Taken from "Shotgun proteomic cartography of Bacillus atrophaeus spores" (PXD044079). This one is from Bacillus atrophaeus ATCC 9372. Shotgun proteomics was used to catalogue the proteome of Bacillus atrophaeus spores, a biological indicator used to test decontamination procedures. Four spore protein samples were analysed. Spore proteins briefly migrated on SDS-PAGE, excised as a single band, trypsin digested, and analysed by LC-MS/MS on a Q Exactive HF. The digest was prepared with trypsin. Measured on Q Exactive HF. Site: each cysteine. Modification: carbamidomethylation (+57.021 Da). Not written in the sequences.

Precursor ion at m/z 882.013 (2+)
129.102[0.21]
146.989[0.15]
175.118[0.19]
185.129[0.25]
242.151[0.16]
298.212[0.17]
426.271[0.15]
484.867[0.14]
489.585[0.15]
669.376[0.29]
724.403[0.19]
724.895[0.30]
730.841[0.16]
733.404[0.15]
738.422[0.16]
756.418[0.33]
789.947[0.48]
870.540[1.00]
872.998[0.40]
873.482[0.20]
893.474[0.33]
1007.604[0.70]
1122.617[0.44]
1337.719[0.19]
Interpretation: LALQSKDHPTALVLTR, strong
Theoretical neutral mass: 1762.0101 Da
Explained intensity: 83%
Bonds covered: 7 of 15
Organism: Bacillus atrophaeus
Fragment ions:
y8	870.540
y9	1007.604
y14^2	789.947
y10	1122.617
p-18^2	872.998
b8	893.474
b7	756.418
y13-17^2	724.895
y12^2	669.376
b2	185.129
p-17^2	873.482
y1	175.118
y13-18^2	724.403
b3	298.212
b7-18	738.422
b4	426.271
y13^2	733.404